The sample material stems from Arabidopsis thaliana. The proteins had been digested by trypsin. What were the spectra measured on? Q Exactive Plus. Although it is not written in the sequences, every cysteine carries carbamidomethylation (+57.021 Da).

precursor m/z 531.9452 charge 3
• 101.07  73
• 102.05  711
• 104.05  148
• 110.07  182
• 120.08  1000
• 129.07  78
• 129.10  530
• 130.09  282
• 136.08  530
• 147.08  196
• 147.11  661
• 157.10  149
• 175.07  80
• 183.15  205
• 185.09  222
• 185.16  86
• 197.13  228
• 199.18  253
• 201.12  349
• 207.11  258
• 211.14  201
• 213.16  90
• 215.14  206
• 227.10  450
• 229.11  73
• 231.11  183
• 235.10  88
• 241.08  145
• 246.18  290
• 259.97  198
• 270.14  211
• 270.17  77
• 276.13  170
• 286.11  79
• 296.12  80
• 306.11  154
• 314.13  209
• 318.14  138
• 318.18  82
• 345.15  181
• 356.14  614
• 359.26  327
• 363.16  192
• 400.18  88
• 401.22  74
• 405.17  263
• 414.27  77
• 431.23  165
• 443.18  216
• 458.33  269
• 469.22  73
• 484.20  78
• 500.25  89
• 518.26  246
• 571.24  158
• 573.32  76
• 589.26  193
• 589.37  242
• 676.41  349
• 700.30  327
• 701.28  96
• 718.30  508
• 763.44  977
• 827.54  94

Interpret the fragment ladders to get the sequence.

At charge 3+, a precursor m/z of 531.9452 gives a neutral mass of 1592.814 Da.

y series, C-terminal end first, starting from the mass of water plus a proton (19.018):
y1 147.11: +128.09 = K
y2 246.18: +99.07 = V
y3 359.26: +113.08 = L/I
y4 458.33: +99.07 = V
y5 589.37: +131.04 = M
y6 676.41: +87.04 = S
y7 763.44: +87.03 = S
Mass difference, last y ion to MH+: 830.38 = a gap of unknown composition

The b ladder begins at 1.007 (a proton) and is read from the N-terminus:
b2 276.13: +275.12 = a gap that could be F + Q, or K + M(+15.99)
b3 363.16: +87.03 = S
b5 589.26: +226.10 = a gap that could be E + P
b6 718.30: +129.04 = E

From b 718.30, y 763.44 and the neutral mass: 113.09 = L/I

The steps fix [gap 275.12]S[gap 226.10]ELSSMVLVK, where a mass stands for residues that they leave open. L stands for leucine or isoleucine, which have the same mass.

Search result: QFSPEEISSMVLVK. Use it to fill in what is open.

Gap 275.12 -> QF (275.127)
Gap 226.10 -> PE (226.095)
The whole peptide comes to 1592.812 Da, against 1592.814 measured.

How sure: 0.99
Labelled peaks:
  101.07 a1
  102.05 immonium E
  104.05 immonium M
  120.08 immonium F
  129.10 y1-H2O
  130.09 y1-NH3
  147.08 int(SS-CO)
  147.11 y1
  157.10 int(SP-CO)
  175.07 int(SS)
  185.09 int(SP)
  185.16 int(VL-CO)
  201.12 int(IS)
  207.11 int(FS-CO)
  213.16 int(VL)
  227.10 int(PE)
  235.10 int(FS)
  246.18 y2
  276.13 b2
  306.11 int(SSM)
  314.13 int(SPE)
  318.14 int(SMV)
  345.15 b3-H2O
  356.14 int(PEE)
  359.26 y3
  363.16 b3
  405.17 int(SSMV)
  431.23 int(SMVL)
  458.33 y4
  571.24 b5-H2O
  589.26 b5
  589.37 y5
  676.41 y6
  700.30 b6-H2O
  701.28 b6-NH3
  718.30 b6
  763.44 y7